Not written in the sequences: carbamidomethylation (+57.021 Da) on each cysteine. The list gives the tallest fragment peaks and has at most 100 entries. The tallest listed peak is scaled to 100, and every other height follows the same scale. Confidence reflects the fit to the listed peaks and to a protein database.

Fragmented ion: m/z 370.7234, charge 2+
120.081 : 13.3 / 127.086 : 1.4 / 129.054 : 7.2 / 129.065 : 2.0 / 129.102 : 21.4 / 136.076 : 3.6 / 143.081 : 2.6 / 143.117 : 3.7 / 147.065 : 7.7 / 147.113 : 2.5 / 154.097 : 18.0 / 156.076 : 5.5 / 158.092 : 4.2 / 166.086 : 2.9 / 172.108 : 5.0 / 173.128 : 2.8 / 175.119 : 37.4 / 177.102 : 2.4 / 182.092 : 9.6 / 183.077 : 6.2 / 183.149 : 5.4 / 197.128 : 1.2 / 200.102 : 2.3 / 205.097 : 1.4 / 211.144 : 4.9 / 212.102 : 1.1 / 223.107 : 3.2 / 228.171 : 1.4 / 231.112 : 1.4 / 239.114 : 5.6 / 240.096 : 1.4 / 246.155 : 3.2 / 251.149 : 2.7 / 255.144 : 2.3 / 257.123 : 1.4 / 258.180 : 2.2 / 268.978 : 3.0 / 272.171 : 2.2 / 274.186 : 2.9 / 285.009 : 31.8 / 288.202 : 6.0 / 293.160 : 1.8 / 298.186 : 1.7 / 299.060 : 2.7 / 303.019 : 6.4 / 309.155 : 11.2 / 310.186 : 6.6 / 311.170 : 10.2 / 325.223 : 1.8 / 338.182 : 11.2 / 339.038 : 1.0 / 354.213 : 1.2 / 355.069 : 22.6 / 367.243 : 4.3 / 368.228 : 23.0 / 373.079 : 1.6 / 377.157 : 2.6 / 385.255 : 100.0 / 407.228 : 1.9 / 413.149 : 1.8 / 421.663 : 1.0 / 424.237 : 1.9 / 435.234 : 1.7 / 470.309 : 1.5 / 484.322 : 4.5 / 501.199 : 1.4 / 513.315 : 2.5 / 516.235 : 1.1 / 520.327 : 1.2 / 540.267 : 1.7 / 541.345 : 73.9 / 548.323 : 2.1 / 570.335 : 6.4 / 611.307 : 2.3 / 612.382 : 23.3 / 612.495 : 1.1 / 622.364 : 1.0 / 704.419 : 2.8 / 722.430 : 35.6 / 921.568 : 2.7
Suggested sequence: AGQVLPR - 95%
PTMs: none; Molecular formula: C32H57N11O9; Precursor mass error: -2.5 ppm; Share of listed intensity explained: 36%; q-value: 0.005; Organism: Schaalia odontolytica; Observed mass: 739.432 Da; Order not shown by the fragments: A1-G2
Marked peaks:
| m/z | ion |
|---|---|
| 129.065 | b(2) |
| 158.092 | y(1)-NH3 |
| 175.119 | y(1) |
| 239.114 | b(3)-H2O |
| 240.096 | b(3)-NH3 |
| 255.144 | y(2)-NH3 |
| 257.123 | b(3) |
| 272.171 | y(2) |
| 338.182 | b(4)-H2O |
| 367.243 | y(3)-H2O |
| 368.228 | y(3)-NH3 |
| 385.255 | y(3) |
| 484.322 | y(4) |
| 548.323 | b(6)-H2O |
| 612.382 | y(5) |

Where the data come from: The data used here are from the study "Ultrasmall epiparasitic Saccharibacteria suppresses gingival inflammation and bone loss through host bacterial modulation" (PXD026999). Material from Schaalia odontolytica was analysed. Sample conditions: material: cell wall; medium: brain heart infusion (BHI) broth; time: 24 h growth; extract: mutanolysin-released cell wall proteins. Protein digestion was performed with trypsin. Instrument = Orbitrap Fusion.